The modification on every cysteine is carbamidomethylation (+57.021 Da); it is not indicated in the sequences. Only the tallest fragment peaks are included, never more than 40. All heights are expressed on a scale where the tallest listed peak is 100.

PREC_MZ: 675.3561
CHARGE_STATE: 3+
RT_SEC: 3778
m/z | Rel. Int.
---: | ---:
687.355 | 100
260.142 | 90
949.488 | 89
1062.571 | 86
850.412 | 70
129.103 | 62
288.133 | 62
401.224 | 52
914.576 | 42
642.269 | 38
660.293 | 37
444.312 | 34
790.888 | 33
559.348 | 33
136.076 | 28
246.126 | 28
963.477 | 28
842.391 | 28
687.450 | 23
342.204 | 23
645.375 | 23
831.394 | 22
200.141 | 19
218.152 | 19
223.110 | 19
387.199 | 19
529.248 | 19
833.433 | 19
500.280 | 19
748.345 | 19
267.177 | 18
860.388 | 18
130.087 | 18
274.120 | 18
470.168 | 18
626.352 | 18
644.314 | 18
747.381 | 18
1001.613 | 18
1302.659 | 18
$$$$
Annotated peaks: {"129.103": "y1-18", "130.087": "y1-17", "136.076": "imm(Y)", "200.141": "y2-18", "218.152": "y2", "342.204": "DLL internal", "444.312": "y4", "559.348": "y5", "626.352": "y11^2", "642.269": "b6-18", "660.293": "b6", "687.450": "y6", "790.888": "b14^2", "842.391": "b8-18", "860.388": "b8", "914.576": "y8", "1001.613": "y9"}
Top hit: [Acetyl]-ASSDKEISYSNLKDLLAK [0.99]
Mods: acetylation on the N-terminus
Bond coverage: 9 of 17
Order not shown by the fragments: A1-E6, N11-L12, A17-K18

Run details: The material is from Cyprinus carpio. Digestion protease: trypsin. Run on TripleTOF 5600.